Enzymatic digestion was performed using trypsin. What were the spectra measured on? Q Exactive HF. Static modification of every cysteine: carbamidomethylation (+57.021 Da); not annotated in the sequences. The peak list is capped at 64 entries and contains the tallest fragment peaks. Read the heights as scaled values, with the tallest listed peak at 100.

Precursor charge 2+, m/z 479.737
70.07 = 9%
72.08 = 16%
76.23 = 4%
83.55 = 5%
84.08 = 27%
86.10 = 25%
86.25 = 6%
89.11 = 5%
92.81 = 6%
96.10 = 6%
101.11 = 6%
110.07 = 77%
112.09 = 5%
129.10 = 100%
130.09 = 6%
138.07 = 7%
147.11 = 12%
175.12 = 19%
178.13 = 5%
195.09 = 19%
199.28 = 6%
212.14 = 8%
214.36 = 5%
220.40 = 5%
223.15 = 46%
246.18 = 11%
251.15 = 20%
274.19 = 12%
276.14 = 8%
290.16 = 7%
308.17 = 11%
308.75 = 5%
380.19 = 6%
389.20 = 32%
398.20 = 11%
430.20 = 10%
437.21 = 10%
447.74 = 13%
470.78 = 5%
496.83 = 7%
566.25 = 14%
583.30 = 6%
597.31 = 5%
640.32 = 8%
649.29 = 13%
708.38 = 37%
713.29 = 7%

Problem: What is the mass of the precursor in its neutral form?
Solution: Result 957.459 Da; calc: (m/z − 1.00728) × 2.

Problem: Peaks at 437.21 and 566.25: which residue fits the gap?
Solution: Observed 129.04, residue mass 129.04, matched to glutamate (E).

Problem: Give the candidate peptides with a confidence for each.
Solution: HGLEEM(ox)KV, probability 99%

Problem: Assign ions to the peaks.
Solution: 110.07 H immonium, 84.08 K-17 immonium, 86.10 L/I immonium, 195.09 b2, 72.08 V immonium, 566.25 b5, 447.74 p-64^2, 649.29 b6-64, 246.18 y2, 308.17 b3, 437.21 b4, 713.29 b6, 290.16 b3-18, 101.11 K immonium

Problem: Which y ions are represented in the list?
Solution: y2.

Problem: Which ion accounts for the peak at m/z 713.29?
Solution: m/z 713.29: b6, the first 6 residues (HGLEEM), charge 1+.

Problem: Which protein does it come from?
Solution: Translationally-controlled tumor protein homolog (ASPBRDRAFT_39679, A0A1L9USD1), residues 172 to 179.

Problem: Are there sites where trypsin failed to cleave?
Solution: 1 missed, following K7.